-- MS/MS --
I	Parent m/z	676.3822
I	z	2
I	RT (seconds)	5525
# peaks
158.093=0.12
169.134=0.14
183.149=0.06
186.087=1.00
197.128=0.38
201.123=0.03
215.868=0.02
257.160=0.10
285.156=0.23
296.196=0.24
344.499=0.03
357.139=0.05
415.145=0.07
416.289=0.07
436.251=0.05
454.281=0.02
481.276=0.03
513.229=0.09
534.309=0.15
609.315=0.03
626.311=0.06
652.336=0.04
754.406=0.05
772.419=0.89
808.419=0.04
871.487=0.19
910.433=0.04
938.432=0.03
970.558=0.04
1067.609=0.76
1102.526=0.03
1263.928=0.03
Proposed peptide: (cam)-AGVPVVPGSDGVLK 0.35
Precursor neutral mass: 1350.750 Da
Fragment matches:
m/z 158.093: a2
m/z 169.134: int(VP-CO)
m/z 186.087: b2
m/z 197.128: int(VP)
m/z 257.160: a3
m/z 285.156: b3
m/z 296.196: int(VPV)
m/z 357.139: int(PGSD)
m/z 416.289: y4
m/z 436.251: y9²⁺
m/z 481.276: b5
m/z 513.229: int(PGSDGV)
m/z 534.309: y11²⁺
m/z 754.406: y8-H2O
m/z 772.419: y8
m/z 871.487: y9
m/z 970.558: y10
m/z 1067.609: y11

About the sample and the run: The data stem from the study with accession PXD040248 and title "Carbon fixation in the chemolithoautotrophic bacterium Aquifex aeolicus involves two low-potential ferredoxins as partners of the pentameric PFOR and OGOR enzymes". Species sampled: Aquifex aeolicus. Experimental condition: strain: VF5; material: cells; medium: SME mineral medium with H2/CO2 and thiosulfate; time: late exponential phase; extract: soluble fraction. The protease here was trypsin. Instrument: Q Exactive, HCD.